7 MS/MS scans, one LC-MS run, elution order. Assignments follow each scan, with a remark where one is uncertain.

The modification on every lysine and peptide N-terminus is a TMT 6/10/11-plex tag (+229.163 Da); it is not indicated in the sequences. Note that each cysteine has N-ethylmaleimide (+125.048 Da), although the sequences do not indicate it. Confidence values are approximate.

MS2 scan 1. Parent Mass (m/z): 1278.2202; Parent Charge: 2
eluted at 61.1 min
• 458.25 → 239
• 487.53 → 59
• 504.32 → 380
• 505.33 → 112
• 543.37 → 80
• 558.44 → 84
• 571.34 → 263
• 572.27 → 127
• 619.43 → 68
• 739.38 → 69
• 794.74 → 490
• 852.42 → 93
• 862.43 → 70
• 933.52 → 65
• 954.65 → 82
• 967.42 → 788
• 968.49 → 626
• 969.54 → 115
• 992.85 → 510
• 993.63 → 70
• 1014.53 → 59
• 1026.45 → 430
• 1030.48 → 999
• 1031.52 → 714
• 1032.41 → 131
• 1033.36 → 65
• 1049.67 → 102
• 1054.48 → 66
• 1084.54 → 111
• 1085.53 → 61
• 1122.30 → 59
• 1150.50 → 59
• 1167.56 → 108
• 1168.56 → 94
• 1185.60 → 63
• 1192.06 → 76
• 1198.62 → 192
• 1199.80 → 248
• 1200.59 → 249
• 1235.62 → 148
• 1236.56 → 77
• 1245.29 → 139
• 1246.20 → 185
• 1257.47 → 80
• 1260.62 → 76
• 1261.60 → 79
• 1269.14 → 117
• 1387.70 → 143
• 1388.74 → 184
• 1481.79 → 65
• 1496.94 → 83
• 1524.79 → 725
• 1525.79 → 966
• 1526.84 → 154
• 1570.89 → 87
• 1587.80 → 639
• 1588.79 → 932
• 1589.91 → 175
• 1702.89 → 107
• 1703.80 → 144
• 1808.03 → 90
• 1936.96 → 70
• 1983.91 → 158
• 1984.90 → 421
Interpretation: CIPALDSLKPANEDQK selected as M+1
Confidence: 0.98
Alternative assignments: none found
Elemental formula: C104[13C]12H191N24[15N]3O34S; Bond coverage: 12 of 15; Source protein: 60 kDa heat shock protein, mitochondrial (Hspd1, P63038)
Peak assignments:
1030.48,y7
967.42,b6
1524.79,b9
1031.52,y7 M+1
1587.80,y10
992.85,y14++
794.74,y10++
1026.45,a7 or b14++
504.32,y2
571.34,b2
458.25,b1
1983.91,y14
1387.70,y8
572.27,b2 M+1
505.33,y2 M+1
1167.56,b8
1702.89,y11
1168.56,b8 M+1
852.42,b5
1570.89,y10-NH3
543.37,a2
862.43,y5
739.38,b4
619.43,y3
1054.48,b7
933.52,y6
1150.50,b8-NH3

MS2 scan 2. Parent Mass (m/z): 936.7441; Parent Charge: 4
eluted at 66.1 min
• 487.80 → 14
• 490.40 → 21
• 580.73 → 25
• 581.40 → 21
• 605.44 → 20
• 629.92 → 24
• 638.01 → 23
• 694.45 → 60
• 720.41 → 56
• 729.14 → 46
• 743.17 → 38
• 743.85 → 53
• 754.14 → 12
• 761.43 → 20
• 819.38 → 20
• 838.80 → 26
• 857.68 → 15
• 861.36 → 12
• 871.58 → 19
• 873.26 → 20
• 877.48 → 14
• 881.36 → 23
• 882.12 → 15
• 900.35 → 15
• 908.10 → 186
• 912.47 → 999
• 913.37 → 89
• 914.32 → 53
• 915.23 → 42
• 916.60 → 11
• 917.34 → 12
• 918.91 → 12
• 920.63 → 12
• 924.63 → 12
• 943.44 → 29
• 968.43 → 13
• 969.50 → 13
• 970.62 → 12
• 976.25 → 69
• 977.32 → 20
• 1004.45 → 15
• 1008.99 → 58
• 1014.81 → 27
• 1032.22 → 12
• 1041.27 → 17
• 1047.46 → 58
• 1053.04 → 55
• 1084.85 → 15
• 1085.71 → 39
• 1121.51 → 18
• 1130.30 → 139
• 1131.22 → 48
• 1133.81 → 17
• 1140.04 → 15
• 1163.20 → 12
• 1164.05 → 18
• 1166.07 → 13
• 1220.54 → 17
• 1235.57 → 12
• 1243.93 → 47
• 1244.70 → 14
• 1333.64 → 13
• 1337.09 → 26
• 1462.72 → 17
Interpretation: NKFGS[+79.9663]ADNIPNLKDSLEEGQVDDGGK
Confidence: 0.90
Alternative assignments: none found
Elemental formula: C147[13C]16H264N37[15N]4O56P; Bond coverage: 5 of 25; Source protein: Transmembrane and coiled-coil domains protein 1 (Tmcc1, Q69ZZ6)
Peak assignments:
912.47,precursor-H3PO4++++
908.10,b18-H2O+++
1130.30,y17++
694.45,b9-H3PO4++
720.41,y5
1053.04,b23-H3PO4+++
1243.93,y19++
743.17,b10-H3PO4++
580.73,b7-H3PO4++
629.92,b7++
638.01,b8-H3PO4++
490.40,y3
605.44,y4

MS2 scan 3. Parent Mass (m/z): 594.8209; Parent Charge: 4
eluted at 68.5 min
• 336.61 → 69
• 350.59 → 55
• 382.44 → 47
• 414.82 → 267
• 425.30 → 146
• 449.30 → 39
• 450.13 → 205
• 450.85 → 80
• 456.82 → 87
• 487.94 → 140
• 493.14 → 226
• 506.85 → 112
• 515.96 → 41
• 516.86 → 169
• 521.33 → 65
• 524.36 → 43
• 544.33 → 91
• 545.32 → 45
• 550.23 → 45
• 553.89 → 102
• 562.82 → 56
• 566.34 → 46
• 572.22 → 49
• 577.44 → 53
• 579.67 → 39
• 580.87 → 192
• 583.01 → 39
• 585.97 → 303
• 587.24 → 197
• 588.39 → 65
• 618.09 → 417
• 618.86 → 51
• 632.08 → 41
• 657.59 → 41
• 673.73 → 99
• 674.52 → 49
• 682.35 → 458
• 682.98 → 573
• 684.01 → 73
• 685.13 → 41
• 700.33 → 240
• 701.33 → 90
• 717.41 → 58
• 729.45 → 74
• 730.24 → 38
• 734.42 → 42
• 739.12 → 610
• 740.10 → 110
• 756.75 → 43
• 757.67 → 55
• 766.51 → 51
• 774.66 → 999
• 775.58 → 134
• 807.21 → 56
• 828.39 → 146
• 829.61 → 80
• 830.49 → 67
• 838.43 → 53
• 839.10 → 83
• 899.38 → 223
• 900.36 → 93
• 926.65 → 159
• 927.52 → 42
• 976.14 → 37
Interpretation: ECLQALEFLHANQVIHR selected as M+1
Confidence: 0.99
Alternative assignments: none found
Elemental formula: C103[13C]4H168N29[15N]O29S; Bond coverage: 11 of 16; Source protein: Serine/threonine-protein kinase PAK 2 (Pak2, Q8CIN4)
Peak assignments:
774.66,y13++
739.12,y12++
682.35,y11++
618.09,y10++
414.82,b4++
700.33,b3
493.14,y12+++
899.38,b5
587.24,b2
516.86,y13+++
926.65,b13++
828.39,b4
425.30,y3
487.94,y8++
900.36,b5 M+1
544.33,y9++
588.39,b2 M+1
838.43,y14++
766.51,y6
524.36,y4
976.14,b14++

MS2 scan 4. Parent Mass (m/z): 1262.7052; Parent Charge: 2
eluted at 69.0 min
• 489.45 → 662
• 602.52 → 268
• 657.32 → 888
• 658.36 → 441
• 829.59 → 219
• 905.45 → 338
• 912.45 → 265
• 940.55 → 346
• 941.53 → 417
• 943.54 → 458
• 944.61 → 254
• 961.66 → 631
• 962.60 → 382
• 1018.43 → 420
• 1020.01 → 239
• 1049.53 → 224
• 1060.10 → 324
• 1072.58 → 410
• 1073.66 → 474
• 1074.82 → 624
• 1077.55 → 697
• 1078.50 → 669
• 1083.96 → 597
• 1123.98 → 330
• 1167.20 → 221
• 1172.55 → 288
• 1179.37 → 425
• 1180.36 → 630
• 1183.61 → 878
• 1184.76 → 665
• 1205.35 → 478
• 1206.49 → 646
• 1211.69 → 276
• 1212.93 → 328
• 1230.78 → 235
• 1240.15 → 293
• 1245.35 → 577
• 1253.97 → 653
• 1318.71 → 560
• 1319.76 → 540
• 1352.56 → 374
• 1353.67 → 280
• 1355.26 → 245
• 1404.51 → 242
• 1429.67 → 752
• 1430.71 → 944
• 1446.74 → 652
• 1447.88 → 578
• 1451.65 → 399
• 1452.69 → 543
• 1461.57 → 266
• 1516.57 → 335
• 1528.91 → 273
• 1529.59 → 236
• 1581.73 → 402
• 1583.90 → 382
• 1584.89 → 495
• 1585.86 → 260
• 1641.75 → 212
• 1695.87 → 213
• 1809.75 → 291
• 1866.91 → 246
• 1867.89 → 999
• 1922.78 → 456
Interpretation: QAGGNPWHQFVEN[+0.9840]NLILK
Confidence: 0.40
Alternative assignments: QAGGN[+0.9840]PWHQFVENNLILK (0.20); QAGGNPWHQFVENNLILK selected as M+1 (0.20)
Deamidation and a 13C precursor both add about 1 Da.
Peak assignments (best match):
1867.89,y13
657.32,b5
1077.55,b8
489.45,y2
1253.97,precursor-H2O++
1447.88,y10
1319.76,y9
1584.89,y11
1073.66,y7
1922.78,b15
658.36,b5 M+1
1451.65,b11
1352.56,b10
940.55,b7
905.45,b14++
1809.75,b14
1172.55,y8
1353.67,b10 M+1
602.52,y3
912.45,a7
1585.86,y11 M+1
944.61,y6
1020.01,y15++
1049.53,a8
829.59,y5
1695.87,b13

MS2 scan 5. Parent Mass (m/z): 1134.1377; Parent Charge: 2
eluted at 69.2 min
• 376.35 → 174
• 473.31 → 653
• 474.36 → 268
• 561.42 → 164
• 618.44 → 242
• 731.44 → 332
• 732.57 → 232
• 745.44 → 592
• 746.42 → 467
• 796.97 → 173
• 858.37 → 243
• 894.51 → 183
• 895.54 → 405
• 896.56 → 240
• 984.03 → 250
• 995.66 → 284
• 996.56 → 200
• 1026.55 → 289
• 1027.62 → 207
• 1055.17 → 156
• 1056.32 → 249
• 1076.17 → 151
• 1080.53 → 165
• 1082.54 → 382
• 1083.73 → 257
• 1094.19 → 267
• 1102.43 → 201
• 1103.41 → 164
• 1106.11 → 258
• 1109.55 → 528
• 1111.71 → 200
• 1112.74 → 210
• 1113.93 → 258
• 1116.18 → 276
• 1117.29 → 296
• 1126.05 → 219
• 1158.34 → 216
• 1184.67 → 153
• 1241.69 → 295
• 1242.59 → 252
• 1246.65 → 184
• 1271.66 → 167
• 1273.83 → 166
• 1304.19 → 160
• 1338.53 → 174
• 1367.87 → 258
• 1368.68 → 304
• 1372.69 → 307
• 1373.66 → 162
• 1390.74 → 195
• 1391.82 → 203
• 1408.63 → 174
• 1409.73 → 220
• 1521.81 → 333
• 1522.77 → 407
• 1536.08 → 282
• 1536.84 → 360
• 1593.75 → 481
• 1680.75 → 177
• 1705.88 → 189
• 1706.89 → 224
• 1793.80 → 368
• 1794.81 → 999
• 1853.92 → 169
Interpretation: ALFGLYMSASHIASN[+0.9840]PK selected as M+1
Confidence: 0.55
Alternative assignments: ALFGLYMSASHIASNPK selected as M+2 (0.35)
Deamidation and a 13C precursor both add about 1 Da.
Source protein: ER membrane protein complex subunit 2 (Emc2, Q9CRD2)
Peak assignments (best match):
473.31,y2
746.42,y5
1793.80,b15
731.44,b5
1372.69,y11
1241.69,y10
474.36,y2 M+1
1242.59,y10 M+1
618.44,b4
1706.89,y14 M+1
996.56,y7
1705.88,y14
894.51,b6
376.35,y1
561.42,b3
1373.66,y11 M+1

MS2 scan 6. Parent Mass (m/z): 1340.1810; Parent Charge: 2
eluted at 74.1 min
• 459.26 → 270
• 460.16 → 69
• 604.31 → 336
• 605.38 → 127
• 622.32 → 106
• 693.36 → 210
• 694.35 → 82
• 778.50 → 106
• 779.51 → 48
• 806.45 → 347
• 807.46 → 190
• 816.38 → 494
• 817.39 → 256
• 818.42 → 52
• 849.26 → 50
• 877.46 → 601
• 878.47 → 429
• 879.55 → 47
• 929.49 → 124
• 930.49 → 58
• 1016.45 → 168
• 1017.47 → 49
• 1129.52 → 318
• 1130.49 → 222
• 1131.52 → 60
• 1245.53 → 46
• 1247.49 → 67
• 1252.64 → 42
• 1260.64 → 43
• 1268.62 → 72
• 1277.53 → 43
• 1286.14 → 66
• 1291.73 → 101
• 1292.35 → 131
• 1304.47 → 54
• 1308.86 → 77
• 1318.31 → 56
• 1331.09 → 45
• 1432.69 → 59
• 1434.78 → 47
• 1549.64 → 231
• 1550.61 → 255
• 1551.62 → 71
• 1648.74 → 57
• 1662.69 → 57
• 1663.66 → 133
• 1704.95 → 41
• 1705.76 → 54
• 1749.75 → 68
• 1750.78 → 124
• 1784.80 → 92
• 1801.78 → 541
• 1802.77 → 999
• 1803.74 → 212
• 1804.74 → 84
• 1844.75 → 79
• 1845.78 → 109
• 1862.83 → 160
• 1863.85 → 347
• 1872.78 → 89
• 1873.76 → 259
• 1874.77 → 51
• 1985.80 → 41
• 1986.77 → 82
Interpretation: GGDYALAPGSQTSDLSLPDCK selected as M+1
Confidence: 0.98
Alternative assignments: none found
Elemental formula: C110[13C]8H186N26[15N]2O40S; Bond coverage: 13 of 20
Peak assignments:
877.46,b7
1801.78,y14
816.38,y4
878.47,b7 M+1
806.45,b6
604.31,y2
1129.52,y7
459.26,b3
817.39,y4 M+1
1550.61,b14 M+1
1549.64,b14
1130.49,y7 M+1
693.36,b5
807.46,b6 M+1
1016.45,y6
1862.83,b17
605.38,y2 M+1
929.49,y5
622.32,b4
778.50,a6
1784.80,y14-NH3
1872.78,y15
694.35,b5 M+1
460.16,b3 M+1
1749.75,b16
1432.69,y10
930.49,y5 M+1
1662.69,b15
1705.76,y13 M+1
1017.47,y6 M+1
1434.78,b13
1704.95,y13

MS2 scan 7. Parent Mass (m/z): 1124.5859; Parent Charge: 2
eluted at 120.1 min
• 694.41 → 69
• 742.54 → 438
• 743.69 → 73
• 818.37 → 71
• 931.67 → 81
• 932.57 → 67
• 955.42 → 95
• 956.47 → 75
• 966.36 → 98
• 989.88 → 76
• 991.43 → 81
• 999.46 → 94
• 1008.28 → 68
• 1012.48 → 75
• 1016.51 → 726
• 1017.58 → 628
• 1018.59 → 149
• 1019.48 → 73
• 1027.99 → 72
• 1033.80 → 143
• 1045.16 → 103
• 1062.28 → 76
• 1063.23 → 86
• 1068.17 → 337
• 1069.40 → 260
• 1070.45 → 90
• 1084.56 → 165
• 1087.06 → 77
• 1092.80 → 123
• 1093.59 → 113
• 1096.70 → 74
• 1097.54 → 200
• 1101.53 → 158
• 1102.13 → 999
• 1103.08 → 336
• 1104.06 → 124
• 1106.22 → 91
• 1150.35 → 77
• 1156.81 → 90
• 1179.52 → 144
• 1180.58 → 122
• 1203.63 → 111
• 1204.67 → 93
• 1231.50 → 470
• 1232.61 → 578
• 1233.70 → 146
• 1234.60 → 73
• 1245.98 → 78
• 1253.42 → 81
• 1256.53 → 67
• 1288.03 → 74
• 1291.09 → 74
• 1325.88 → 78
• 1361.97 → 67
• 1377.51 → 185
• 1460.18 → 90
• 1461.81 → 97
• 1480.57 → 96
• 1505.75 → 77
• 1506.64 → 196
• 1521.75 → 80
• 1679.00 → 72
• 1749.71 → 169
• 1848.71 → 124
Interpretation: GLVCCLYPPGAFVSVSR selected as M+1
Confidence: 0.65
Alternative assignments: none found
Peak assignments:
1016.51,y10
1231.50,b7
1068.17,b6
1179.52,y11
1180.58,y11 M+1
1203.63,a7
955.42,b5
999.46,y10-NH3
694.41,y6

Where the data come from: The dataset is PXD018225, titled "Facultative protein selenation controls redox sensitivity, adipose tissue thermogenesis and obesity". The sample was obtained from Mus musculus. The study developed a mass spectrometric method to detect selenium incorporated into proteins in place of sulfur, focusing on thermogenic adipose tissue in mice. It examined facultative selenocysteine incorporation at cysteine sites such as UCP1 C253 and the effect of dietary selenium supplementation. Proteolysis was carried out with trypsin. MS/MS on LTQ Orbitrap Velos, fragmentation by CID. Fragment m/z values are accurate only to about 0.5.